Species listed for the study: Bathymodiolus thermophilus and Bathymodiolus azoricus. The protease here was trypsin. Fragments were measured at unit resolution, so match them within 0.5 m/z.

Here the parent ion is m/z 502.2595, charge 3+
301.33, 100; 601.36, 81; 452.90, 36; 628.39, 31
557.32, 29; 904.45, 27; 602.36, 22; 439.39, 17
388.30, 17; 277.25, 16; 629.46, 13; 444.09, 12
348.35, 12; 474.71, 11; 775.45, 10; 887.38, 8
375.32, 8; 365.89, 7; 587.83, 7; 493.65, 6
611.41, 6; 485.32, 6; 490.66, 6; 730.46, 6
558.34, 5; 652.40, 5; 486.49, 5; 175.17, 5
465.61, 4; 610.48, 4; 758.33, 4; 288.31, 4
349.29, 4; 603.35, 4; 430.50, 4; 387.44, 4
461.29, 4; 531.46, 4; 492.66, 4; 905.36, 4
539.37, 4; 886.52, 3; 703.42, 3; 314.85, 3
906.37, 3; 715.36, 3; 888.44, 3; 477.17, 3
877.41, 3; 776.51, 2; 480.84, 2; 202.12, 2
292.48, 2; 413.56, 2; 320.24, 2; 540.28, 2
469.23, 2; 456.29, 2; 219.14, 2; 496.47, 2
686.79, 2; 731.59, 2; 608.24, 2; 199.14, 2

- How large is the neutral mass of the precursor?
  1503.757 Da, obtained as 3 × (m/z − 1.00728).

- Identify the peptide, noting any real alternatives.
  1) NSELLAFEPESIR (99%)

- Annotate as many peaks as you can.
  - 175.17: y1
- 288.31: y2
- 375.32: y3
- 601.36: y5
- 301.33: y5²⁺
- 730.46: y6
- 365.89: y6²⁺
- 877.41: y7
- 439.39: y7²⁺
- 474.71: y8²⁺
- 531.46: y9²⁺
- 587.83: y10²⁺
- 652.40: y11²⁺
- 202.12: b2
- 557.32: b5
- 628.39: b6
- 775.45: b7
- 388.30: b7²⁺
- 904.45: b8
- 452.90: b8²⁺
- 539.37: b5-H2O
- 444.09: b4 or b8-H2O²⁺
- 558.34: b5+i
- 602.36: y5+i
- 629.46: b6+i
- 731.59: y6+i
- 776.51: b7+i
- 905.36: b8+i

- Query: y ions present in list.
  y1, y2, y3, y5, y6, y7, y8, y9, y10 and y11.

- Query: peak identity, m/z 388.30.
  Assignment for m/z 388.30: b7²⁺, i.e. the first 7 residues (NSELLAF), charge 2+.